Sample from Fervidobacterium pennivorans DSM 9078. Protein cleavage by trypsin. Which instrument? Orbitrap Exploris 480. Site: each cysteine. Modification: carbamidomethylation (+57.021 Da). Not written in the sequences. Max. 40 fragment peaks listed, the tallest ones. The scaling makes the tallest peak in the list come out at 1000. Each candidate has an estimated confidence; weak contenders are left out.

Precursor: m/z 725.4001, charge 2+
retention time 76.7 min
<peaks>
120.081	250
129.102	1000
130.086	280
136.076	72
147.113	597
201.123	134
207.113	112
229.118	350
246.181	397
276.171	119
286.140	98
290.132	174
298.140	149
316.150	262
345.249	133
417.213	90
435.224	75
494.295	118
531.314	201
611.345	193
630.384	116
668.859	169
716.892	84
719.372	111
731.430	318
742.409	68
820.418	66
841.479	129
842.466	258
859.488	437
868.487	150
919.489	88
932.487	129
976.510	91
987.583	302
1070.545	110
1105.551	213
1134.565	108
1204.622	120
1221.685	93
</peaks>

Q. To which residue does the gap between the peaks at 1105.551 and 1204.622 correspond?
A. For a gap of 99.071, the match is valine (V), with residue mass 99.068.

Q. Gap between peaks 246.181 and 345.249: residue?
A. Subtraction gives 99.068, which matches the residue mass of valine (V) (99.068).

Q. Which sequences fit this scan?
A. IDSFKQTVGEVVK (99%)

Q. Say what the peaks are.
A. y1-H2O at 129.10; y1 at 147.11; y8 at 859.49; y2 at 246.18; b2 at 229.12; y7 at 731.43; y9 at 987.58; y1-NH3 at 130.09; b3 at 316.15; y8-NH3 at 842.47; imm F at 120.08; b10 at 1105.55; y5 at 531.31; y11²⁺ at 611.35; y12²⁺ at 668.86; b3-H2O at 298.14; a2 at 201.12; y3 at 345.25; y8-H2O at 841.48; b11 at 1204.62; internal FK at 276.17; y9²⁺ at 494.30; y6 at 630.38; b6 at 719.37; internal VGE at 286.14; y11 at 1221.69; b9 at 976.51; b8 at 919.49; precursor-NH3²⁺ at 716.89; b7 at 820.42

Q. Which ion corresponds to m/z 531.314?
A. The m/z 531.314 peak is y5, meaning the last 5 residues (GEVVK), charge 1+.